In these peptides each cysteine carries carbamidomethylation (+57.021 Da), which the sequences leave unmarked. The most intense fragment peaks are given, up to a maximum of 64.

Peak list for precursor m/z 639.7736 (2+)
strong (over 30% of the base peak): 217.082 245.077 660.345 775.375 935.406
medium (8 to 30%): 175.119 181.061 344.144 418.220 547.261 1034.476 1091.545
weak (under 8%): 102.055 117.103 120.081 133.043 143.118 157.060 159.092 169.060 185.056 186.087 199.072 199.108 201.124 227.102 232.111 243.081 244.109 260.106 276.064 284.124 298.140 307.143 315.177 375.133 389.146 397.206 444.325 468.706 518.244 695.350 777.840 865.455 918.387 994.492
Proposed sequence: DEVCDIEGWR
Match probability: 99%
Chemical formula: C53H79N15O20S
Mass error: -1.6 ppm
Taxon: Drosophila melanogaster
Neutral mass: 1277.533 Da
Stretches of unproven order: D1-E2, G8-W9
Interpreted peaks: 102.055 -> immonium E | 133.043 -> immonium C(cam) | 159.092 -> immonium W | 175.119 -> y1 | 217.082 -> a2 | 232.111 -> internal VC-28 | 244.109 -> internal GW | 245.077 -> b2 | 260.106 -> internal VC | 276.064 -> internal CD | 344.144 -> b3 | 375.133 -> internal VCD | 389.146 -> internal EVC | 418.220 -> y3 | 547.261 -> y4 | 660.345 -> y5 | 775.375 -> y6 | 918.387 -> y7-17 | 935.406 -> y7 | 1034.476 -> y8

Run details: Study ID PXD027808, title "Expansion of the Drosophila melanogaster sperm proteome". Taxonomy: Drosophila melanogaster. Experimental condition: strain: w1118; material: sperm from seminal vesicles; time: 7 days old; medium: cornmeal medium. The proteins were cleaved with trypsin. Measurements were performed with Q Exactive as the instrument.